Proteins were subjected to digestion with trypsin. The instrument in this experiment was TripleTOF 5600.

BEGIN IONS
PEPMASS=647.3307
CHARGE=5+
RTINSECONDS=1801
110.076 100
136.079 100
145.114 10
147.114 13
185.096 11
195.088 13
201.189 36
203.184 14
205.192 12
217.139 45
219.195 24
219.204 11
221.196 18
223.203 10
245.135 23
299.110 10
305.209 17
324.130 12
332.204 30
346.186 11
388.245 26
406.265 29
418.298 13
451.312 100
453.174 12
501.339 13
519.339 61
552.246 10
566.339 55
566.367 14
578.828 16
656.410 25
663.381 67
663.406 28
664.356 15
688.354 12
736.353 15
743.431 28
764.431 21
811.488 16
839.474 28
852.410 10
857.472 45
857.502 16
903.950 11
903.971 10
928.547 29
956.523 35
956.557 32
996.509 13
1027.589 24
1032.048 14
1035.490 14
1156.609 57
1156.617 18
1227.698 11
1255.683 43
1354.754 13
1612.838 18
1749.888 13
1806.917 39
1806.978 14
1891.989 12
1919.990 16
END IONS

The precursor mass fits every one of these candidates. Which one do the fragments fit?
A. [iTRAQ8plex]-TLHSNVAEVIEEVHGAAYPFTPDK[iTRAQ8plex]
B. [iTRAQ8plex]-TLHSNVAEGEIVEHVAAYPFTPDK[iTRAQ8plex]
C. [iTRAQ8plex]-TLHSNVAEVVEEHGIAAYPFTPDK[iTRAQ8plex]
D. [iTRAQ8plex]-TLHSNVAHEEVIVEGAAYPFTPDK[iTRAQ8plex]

(C)
Number of matched b and y ions: 17 for A, 16 for B, 22 for C and 14 for D.

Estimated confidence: very strong, 99%
Fragment ions: internal-HG = 195.088; tag ion = 305.209; internal-EHG = 324.130; y3(2+) = 332.204; b1 = 406.265; y1 = 451.312; b2-H2O = 501.339; b2 = 519.339; y2 = 566.339; b8(2+) = 578.828; b3 = 656.410; y3 = 663.406; b16(3+) = 664.356; b4 = 743.431; y4 = 764.431; b5-H2O = 839.474; b5 = 857.472; b14(2+) = 903.971; a6 = 928.547; b6 = 956.557; b7 = 1027.589; b8 = 1156.617; a9 = 1227.698; b9 = 1255.683; b10 = 1354.754; b12 = 1612.838; b13 = 1749.888; b14 = 1806.917; b15 = 1919.990